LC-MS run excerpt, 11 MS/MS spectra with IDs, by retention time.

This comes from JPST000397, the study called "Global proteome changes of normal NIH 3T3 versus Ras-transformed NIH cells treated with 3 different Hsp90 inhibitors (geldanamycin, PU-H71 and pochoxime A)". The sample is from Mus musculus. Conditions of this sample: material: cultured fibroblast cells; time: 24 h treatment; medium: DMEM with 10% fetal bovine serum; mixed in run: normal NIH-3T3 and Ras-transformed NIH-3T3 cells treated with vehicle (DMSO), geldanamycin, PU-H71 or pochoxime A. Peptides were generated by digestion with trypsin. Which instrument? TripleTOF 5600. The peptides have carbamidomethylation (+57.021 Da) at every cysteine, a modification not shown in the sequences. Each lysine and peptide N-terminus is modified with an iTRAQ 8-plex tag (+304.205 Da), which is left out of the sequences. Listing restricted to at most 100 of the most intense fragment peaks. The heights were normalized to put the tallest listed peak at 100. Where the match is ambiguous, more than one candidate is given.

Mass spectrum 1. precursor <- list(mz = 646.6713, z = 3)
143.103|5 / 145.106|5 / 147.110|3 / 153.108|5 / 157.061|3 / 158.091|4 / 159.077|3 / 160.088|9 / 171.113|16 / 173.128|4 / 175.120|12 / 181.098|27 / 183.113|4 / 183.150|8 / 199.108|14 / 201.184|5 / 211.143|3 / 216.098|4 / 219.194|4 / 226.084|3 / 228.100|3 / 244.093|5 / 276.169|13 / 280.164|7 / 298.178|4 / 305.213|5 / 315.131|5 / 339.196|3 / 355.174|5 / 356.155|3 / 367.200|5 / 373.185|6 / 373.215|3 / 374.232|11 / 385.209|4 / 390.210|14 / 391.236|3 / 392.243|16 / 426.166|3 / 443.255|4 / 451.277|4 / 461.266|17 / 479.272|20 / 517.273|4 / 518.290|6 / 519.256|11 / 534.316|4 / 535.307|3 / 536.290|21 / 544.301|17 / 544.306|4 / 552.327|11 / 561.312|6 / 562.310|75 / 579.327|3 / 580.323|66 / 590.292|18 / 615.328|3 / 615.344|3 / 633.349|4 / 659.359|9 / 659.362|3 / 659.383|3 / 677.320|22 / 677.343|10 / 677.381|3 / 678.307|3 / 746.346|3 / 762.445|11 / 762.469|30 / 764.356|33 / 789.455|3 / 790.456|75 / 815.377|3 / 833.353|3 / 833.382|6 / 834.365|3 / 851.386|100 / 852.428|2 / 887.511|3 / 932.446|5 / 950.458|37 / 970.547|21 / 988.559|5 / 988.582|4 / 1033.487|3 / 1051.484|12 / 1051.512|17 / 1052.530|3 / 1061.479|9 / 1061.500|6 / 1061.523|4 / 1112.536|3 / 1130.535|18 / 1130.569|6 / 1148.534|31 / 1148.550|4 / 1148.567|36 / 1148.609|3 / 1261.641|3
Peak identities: 851.39 (y8), 562.31 (b3-18), 790.46 (b5), 580.32 (b3), 950.46 (y9), 764.36 (y7), 762.47 (a5), 181.10 (int(TP-18)), 677.32 (y6), 970.55 (b7-18), 479.27 (b2), 590.29 (y5), 1130.54 (y11-18), 461.27 (b2-18), 1051.51 (y10), 392.24 (b1), 171.11 (int(TP-28)), 199.11 (int(TP)), 390.21 (y3), 276.17 (y2), 175.12 (y1), 519.26 (y4), 552.33 (a3), 183.15 (int(PL-28)), 280.16 (int(PTV-18)), 833.38 (y8-18), 373.19 (y3-17), 244.09 (int(EN)), 315.13 (int(AEN)), 305.21 (whole tag), 988.56 (b7), 932.45 (y9-18), 298.18 (int(PTV)), 216.10 (int(NT)), 385.21 (int(PTVS)), 451.28 (a2), 1148.55 (y11), 158.09 (y1-17), 746.35 (y7-18), 677.38 (b4), 834.37 (y8-17), 226.08 (int(EN-18)), 659.36 (b4-18), 887.51 (b6), 1261.64 (y12), 1033.49 (y10-18), 211.14 (int(PL)), 159.08 (int(SA))
Best match: SSTPLPTVSSSAENTR
Assignment confidence: confident
Molecular formula: C73[13C]7H136N23[15N]O31
Calculated mass: 1937.0009 Da
Order not shown by the fragments: none

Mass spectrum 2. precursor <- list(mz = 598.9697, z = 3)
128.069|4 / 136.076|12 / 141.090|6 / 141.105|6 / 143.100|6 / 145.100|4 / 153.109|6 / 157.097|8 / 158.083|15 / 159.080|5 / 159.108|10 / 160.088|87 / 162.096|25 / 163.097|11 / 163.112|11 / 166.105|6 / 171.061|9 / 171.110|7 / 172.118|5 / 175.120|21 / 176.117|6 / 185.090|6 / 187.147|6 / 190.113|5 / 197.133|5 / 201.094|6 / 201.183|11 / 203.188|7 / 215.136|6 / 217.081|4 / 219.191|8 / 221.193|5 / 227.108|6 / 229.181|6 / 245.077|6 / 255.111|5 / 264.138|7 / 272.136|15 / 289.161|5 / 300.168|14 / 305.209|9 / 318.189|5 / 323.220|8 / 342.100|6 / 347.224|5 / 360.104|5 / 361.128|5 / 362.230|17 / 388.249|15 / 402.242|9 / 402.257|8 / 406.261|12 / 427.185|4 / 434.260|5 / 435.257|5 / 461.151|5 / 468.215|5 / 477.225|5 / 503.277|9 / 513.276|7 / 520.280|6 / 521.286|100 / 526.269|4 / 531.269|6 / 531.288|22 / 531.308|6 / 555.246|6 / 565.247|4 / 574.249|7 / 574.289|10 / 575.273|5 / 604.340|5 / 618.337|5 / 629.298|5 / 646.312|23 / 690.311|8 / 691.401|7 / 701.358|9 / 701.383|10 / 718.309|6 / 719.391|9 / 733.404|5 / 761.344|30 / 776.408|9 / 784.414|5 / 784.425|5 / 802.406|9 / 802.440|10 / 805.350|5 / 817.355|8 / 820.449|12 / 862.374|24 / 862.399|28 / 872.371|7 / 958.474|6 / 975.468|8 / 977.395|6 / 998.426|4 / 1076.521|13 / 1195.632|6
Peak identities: 521.29 (b2), 761.34 (y6), 862.40 (y7), 646.31 (y5), 531.29 (y4), 175.12 (y1), 272.14 (y2-17), 1076.52 (y9), 820.45 (b5), 406.26 (b1), 802.44 (b5-18), 701.38 (b4-18), 719.39 (b4), 402.24 (y3), 503.28 (b2-18), 975.47 (y8), 513.28 (y4-18), 360.10 (int(DDE)), 629.30 (y5-17), 289.16 (y2), 461.15 (int(TDDE)), 618.34 (b3)
Best match: TDPTTLTDDEINR
Assignment confidence: confident
Molecular formula: C67[13C]7H123N20[15N]O30
Calculated mass: 1793.8950 Da
Order not shown by the fragments: none

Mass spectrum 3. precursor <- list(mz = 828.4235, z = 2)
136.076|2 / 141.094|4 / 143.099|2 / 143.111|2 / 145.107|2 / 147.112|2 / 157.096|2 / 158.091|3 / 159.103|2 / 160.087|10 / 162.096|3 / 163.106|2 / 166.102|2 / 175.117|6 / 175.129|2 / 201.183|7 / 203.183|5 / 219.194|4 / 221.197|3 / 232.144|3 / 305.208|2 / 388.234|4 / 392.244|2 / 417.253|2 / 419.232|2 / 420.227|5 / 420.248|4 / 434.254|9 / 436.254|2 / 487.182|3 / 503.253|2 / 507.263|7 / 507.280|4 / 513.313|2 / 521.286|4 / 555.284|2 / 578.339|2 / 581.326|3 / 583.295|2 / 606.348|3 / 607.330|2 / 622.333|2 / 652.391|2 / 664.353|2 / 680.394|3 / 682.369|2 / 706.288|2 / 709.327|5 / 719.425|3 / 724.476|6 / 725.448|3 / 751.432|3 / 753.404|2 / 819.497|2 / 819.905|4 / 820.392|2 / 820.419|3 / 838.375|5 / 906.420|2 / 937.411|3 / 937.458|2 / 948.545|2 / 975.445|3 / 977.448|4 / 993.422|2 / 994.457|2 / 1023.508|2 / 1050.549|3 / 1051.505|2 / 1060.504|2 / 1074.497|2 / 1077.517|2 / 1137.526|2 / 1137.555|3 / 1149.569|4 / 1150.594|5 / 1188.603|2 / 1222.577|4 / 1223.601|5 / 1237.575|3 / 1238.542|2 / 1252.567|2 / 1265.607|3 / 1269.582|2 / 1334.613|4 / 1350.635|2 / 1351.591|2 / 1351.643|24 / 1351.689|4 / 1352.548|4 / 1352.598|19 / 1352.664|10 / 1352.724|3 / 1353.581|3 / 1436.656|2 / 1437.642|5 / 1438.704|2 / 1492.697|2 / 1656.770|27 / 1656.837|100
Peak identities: 175.12 (y1), 709.33 (y6), 838.38 (y7), 507.28 (b2), 1149.57 (y10), 819.91 (parent-17^2+), 719.43 (b4), 158.09 (y1-17), 606.35 (b3), 232.14 (y2), 392.24 (b1), 578.34 (a3), 136.08 (immonium Y)
Best match: SDVLVEYQGEGR
Assignment confidence: probable
Molecular formula: C64[13C]7H114N19[15N]O25
Calculated mass: 1654.8469 Da
Order not shown by the fragments: Y7-E10

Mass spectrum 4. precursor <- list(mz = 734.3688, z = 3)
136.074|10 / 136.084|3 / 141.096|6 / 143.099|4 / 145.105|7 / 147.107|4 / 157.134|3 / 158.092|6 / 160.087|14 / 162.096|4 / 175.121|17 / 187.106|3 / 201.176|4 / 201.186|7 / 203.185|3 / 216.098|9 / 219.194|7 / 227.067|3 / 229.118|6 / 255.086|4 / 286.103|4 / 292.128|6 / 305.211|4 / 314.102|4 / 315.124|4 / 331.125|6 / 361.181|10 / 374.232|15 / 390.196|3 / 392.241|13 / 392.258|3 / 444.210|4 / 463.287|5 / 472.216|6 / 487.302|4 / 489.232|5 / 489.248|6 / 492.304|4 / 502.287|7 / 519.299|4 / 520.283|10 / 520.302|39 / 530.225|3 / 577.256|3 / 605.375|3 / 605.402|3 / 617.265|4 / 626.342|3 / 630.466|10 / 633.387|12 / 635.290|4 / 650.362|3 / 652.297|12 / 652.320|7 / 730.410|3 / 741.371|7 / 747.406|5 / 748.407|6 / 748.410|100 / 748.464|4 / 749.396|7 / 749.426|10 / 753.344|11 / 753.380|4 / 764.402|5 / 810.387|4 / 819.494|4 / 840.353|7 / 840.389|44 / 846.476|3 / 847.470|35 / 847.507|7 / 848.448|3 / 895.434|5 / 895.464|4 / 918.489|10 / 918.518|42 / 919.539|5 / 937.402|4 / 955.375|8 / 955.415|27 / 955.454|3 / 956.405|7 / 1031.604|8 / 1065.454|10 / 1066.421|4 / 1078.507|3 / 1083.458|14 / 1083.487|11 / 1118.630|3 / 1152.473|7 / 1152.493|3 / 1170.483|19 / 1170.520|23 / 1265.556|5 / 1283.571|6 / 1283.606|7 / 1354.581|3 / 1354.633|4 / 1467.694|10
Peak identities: 748.41 (b4), 840.39 (y7), 918.52 (b6), 520.30 (b2), 847.47 (b5), 955.42 (y8), 1170.52 (y10), 175.12 (y1), 1083.46 (y9), 392.24 (b1), 633.39 (b3), 652.30 (y5), 753.34 (y6), 136.07 (immonium Y), 1065.45 (y9-18), 361.18 (y3), 216.10 (int(SQ)), 1031.60 (b7), 502.29 (b2-18), 1283.57 (y11), 489.25 (y4), 331.13 (int(SQD)), 472.22 (y4-17), 292.13 (int(YQ)), 229.12 (int(ID)), 158.09 (y1-17), 1265.56 (y11-18), 305.21 (whole tag), 444.21 (int(LSQD)), 937.40 (y8-18), 1354.63 (y12), 635.29 (y5-17), 492.30 (a2), 730.41 (b4-18), 605.40 (a3), 1152.49 (y10-18), 1118.63 (b8)
Best match: SQIDVALSQDSTYQGER
Assignment confidence: confident
Molecular formula: C85[13C]7H149N26[15N]O35
Calculated mass: 2200.0915 Da
Order not shown by the fragments: G15-E16

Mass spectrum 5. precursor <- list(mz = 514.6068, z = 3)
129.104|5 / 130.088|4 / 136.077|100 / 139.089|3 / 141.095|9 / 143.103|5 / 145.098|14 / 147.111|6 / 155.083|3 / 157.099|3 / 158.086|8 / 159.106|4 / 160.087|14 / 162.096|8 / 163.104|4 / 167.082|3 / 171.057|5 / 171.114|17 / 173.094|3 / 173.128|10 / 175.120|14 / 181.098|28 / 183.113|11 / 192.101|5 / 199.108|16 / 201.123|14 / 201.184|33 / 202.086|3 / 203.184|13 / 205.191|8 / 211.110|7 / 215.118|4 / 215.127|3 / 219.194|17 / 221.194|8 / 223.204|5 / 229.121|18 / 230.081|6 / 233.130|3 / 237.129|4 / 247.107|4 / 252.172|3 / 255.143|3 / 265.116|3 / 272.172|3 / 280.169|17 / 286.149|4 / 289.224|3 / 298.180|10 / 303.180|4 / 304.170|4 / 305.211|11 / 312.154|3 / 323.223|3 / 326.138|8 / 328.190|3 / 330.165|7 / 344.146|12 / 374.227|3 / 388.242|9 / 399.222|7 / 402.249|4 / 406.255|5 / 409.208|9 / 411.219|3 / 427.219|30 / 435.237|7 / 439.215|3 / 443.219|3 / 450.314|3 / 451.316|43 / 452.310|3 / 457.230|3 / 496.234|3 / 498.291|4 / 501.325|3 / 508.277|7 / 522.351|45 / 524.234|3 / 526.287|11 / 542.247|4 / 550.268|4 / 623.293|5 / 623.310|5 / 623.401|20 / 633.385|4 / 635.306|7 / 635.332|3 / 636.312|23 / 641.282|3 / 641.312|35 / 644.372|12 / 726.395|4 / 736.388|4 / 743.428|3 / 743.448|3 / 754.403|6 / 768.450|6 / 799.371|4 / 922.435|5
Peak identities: 136.08 (immonium Y), 636.31 (b3), 175.12 (y1), 644.37 (y5), 303.18 (y2), 799.37 (b4), 286.15 (y2-17), 402.25 (y3), 743.45 (y6)
Best match: SEDYVELVQR
Assignment confidence: probable
Molecular formula: C60[13C]7H108N17[15N]O23
Calculated mass: 1540.8040 Da
Order not shown by the fragments: S1-D3, E6-L7

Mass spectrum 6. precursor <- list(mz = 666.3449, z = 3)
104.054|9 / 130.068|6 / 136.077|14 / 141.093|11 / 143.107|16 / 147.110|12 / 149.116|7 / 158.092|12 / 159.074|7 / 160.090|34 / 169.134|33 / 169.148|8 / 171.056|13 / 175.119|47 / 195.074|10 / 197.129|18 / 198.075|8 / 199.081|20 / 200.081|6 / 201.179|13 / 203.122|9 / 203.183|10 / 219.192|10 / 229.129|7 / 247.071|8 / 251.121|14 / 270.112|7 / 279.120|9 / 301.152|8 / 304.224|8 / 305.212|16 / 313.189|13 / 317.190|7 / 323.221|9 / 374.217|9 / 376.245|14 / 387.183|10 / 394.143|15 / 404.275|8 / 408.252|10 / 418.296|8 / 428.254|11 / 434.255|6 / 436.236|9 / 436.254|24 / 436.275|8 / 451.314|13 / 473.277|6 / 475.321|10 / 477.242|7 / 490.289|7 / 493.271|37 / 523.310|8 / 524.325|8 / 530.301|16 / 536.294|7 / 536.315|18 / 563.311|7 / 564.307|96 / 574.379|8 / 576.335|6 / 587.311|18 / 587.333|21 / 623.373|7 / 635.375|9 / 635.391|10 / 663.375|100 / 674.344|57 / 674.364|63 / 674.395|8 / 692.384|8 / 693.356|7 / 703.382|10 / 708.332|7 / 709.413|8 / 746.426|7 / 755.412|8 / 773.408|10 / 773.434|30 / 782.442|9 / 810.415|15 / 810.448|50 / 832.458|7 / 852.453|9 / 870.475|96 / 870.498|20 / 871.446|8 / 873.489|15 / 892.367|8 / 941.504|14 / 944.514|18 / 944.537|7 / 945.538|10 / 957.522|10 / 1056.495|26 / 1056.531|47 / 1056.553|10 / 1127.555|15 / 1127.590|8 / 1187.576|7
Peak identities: 663.38 (b4), 564.31 (b3), 870.48 (y10), 674.36 (y8), 810.45 (b5), 1056.53 (b7), 175.12 (y1), 493.27 (b2), 169.13 (int(PV-28)), 773.43 (y9), 436.25 (b1), 587.33 (y7), 536.32 (a3), 197.13 (int(PV)), 530.30 (y6), 305.21 (whole tag), 1127.56 (b8), 394.14 (int(FMD)), 941.50 (b6), 158.09 (y1-17), 1056.55 (y12), 408.25 (a1), 852.45 (y10-18), 104.05 (immonium M), 374.22 (y4), 301.15 (int(VSGG)), 755.41 (y9-18), 229.13 (y2-17), 317.19 (y3), 1187.58 (y13), 473.28 (y5)
Best match: MGAVFMDAPVSGGVGAAR
Assignment confidence: confident
Molecular formula: C79[13C]7H141N24[15N]O25S2
Calculated mass: 1996.0177 Da
Order not shown by the fragments: none

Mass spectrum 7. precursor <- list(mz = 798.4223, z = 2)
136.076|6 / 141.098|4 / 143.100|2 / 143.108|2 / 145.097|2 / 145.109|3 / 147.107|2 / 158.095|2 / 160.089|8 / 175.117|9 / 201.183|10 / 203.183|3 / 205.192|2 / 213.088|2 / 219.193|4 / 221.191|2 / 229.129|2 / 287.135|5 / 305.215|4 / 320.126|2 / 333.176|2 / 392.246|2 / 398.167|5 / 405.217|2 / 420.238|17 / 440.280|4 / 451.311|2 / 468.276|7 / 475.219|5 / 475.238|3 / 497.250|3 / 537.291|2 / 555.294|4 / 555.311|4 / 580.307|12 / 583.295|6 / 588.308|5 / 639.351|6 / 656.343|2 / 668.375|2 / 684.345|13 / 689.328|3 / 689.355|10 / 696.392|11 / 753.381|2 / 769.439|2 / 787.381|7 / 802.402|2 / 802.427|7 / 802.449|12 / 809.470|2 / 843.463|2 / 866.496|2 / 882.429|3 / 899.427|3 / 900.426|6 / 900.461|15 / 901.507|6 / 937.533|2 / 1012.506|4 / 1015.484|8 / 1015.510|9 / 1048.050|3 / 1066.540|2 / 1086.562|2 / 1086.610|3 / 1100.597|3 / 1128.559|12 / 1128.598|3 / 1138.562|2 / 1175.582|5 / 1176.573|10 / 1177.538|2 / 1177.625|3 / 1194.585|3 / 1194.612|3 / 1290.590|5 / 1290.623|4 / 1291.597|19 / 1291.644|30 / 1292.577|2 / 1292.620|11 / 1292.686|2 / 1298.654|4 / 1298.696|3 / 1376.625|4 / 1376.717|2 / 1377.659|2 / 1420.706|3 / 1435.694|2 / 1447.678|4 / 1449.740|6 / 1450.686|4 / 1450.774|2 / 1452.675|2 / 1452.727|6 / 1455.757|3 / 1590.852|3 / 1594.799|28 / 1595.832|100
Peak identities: 1595.83 (parent), 900.46 (y8), 1128.56 (y10), 696.39 (b3), 175.12 (y1), 1015.48 (y9), 468.28 (b1), 787.38 (y7), 136.08 (immonium Y), 440.28 (a1), 305.22 (whole tag), 1100.60 (b7), 866.50 (b5), 937.53 (b6), 158.10 (y1-17), 229.13 (y2-17), 809.47 (b4)
Best match: YLDLGAYYSAR
Assignment confidence: confident
Molecular formula: C67[13C]7H110N17[15N]O21
Calculated mass: 1594.8298 Da
Order not shown by the fragments: Y8-A10

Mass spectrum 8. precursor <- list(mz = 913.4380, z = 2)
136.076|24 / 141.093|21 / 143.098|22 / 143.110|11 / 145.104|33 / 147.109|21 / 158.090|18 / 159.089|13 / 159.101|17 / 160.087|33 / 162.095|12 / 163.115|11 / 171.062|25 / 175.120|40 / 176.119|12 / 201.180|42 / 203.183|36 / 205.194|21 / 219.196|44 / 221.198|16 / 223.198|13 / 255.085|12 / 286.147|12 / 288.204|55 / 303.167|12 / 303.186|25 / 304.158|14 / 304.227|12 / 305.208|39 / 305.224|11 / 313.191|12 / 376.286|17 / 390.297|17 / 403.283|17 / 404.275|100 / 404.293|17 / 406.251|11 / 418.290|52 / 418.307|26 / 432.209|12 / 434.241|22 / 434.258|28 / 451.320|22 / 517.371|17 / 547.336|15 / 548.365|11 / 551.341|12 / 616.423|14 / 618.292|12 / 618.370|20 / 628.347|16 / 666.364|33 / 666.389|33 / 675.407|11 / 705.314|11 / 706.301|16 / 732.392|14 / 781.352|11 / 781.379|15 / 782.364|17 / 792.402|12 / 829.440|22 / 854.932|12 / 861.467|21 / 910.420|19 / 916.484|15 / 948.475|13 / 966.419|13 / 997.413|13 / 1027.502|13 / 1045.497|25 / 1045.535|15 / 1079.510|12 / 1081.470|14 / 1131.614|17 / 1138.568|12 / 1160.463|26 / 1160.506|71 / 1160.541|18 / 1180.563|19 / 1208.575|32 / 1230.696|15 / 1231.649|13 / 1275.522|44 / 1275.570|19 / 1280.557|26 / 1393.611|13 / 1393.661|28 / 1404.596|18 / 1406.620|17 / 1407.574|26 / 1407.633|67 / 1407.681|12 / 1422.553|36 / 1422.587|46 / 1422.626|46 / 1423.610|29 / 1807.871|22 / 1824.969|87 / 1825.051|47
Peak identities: 404.28 (b1), 1160.51 (y9), 1422.59 (y11), 1275.52 (y10), 175.12 (y1), 666.39 (b3), 1208.58 (b7), 1045.50 (b6), 136.08 (immonium Y), 829.44 (b4), 910.42 (y7), 1404.60 (y11-18), 158.09 (y1-17), 376.29 (a1), 916.48 (b5), 159.09 (immonium W), 1027.50 (b6-18), 286.15 (y3-17), 551.34 (b2), 618.29 (y5), 781.35 (y6)
Best match: VFDYSEYWEGAR
Assignment confidence: confident
Molecular formula: C78[13C]7H116N19[15N]O25
Calculated mass: 1824.8626 Da
Order not shown by the fragments: W8-A11

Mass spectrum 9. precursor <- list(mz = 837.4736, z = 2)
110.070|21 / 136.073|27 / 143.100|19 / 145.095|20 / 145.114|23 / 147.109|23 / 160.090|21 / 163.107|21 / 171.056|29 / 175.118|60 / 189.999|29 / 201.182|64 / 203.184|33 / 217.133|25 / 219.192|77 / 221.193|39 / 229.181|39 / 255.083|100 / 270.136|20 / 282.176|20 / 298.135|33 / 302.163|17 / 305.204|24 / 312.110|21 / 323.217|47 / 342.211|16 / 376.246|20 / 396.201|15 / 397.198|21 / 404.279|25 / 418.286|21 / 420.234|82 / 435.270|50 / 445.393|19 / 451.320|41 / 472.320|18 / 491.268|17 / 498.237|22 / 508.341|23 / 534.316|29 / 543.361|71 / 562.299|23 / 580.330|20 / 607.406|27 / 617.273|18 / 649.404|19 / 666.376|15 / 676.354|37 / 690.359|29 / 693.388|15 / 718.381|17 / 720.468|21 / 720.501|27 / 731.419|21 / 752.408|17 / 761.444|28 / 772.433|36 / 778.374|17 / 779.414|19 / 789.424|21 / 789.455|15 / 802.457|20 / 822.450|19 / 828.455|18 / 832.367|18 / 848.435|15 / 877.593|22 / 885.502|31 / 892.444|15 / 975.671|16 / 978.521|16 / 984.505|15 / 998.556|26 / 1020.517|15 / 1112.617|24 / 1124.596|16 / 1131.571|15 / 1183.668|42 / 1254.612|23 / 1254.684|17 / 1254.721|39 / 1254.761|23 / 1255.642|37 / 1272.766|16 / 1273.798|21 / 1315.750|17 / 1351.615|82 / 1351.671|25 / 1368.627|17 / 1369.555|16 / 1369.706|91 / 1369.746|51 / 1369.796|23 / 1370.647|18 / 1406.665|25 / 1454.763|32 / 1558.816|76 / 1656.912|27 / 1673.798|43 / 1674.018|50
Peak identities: 420.23 (b1), 543.36 (y5), 175.12 (y1), 1369.75 (b11-17), 1183.67 (y11), 1254.72 (y12), 676.35 (b4), 772.43 (y7), 885.50 (y8), 534.32 (a3), 761.44 (a5), 998.56 (b7-18), 1112.62 (y10), 472.32 (y4), 828.46 (parent-18^2+), 491.27 (b2), 342.21 (y3-17), 789.46 (b5), 1131.57 (b8)
Best match: DAANLLNDALAIR
Assignment confidence: confident
Molecular formula: C65[13C]7H124N21[15N]O23
Calculated mass: 1672.9415 Da
Order not shown by the fragments: N7-D8, L10-I12

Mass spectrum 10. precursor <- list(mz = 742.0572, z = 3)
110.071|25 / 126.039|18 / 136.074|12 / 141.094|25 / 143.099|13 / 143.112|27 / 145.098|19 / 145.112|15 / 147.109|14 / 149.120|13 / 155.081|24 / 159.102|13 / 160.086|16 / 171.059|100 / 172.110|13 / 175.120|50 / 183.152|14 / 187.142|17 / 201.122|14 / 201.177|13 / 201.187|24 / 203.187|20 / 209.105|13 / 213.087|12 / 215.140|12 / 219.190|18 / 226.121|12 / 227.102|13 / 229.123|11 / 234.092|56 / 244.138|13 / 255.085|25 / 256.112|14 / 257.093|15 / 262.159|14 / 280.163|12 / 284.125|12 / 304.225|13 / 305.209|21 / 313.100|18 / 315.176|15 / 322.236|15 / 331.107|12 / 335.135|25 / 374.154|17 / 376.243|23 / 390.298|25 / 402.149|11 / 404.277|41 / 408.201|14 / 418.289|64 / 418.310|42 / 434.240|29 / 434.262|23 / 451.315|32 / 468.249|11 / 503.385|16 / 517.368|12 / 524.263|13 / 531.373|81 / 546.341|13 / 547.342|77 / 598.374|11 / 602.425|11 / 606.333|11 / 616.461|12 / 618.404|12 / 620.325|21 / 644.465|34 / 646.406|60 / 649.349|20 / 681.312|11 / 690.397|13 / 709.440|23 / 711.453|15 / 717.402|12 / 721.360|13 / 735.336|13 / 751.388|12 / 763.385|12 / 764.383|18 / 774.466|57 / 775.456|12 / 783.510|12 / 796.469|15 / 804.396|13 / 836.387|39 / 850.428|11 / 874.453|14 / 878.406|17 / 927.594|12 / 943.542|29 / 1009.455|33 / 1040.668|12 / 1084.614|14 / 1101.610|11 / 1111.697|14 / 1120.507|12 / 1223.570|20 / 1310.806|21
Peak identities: 547.34 (b2), 646.41 (b3), 774.47 (b4), 175.12 (y1), 1009.46 (y8), 434.26 (b1), 1223.57 (y10), 878.41 (y7), 1084.61 (b7-18), 618.40 (a3), 763.39 (y6)
Best match: ELVQVQTLMDNMTLER
Assignment confidence: confident
Molecular formula: C87[13C]7H162N25[15N]O31S2
Calculated mass: 2223.1546 Da
Order not shown by the fragments: V5-Q6, T7-L8, N11-E15

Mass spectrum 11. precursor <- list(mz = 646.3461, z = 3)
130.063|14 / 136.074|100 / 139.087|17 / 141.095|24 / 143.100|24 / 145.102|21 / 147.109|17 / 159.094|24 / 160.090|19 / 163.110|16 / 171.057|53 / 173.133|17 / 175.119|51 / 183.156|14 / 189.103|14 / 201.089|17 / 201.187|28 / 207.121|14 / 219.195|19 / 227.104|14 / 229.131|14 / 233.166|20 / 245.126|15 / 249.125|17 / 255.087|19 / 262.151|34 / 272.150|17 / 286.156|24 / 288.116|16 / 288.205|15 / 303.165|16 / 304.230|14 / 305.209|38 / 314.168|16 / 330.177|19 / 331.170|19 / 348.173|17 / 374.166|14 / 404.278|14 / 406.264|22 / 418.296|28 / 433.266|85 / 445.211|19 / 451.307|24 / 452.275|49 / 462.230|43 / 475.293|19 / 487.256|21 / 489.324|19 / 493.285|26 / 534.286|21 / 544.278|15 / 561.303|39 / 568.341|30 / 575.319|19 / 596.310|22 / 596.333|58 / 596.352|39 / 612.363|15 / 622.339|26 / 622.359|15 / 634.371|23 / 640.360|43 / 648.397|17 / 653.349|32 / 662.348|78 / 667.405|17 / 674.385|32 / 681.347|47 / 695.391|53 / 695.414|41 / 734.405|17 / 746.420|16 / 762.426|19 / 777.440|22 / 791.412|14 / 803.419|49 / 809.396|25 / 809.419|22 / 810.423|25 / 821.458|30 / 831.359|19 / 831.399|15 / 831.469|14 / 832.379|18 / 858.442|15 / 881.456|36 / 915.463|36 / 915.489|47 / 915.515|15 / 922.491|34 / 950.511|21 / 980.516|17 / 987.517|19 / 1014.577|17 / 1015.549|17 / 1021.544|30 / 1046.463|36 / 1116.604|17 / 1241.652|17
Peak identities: 136.07 (immonium Y), 175.12 (y1), 803.42 (b4), 462.23 (y4), 640.36 (b3), 561.30 (y5), 674.39 (y6), 821.46 (y7), 1021.54 (y9), 493.29 (b2), 406.26 (b1), 950.51 (y8), 445.21 (y4-17), 475.29 (b2-18), 272.15 (y5-18^2+), 1116.60 (b7), 544.28 (y5-17), 612.36 (a3), 622.36 (b3-18), 229.13 (y2-17)
Best match: TSFYLAEFLVSEAR
Assignment confidence: confident
Molecular formula: C83[13C]7H137N20[15N]O26
Calculated mass: 1936.0249 Da
Order not shown by the fragments: S11-A13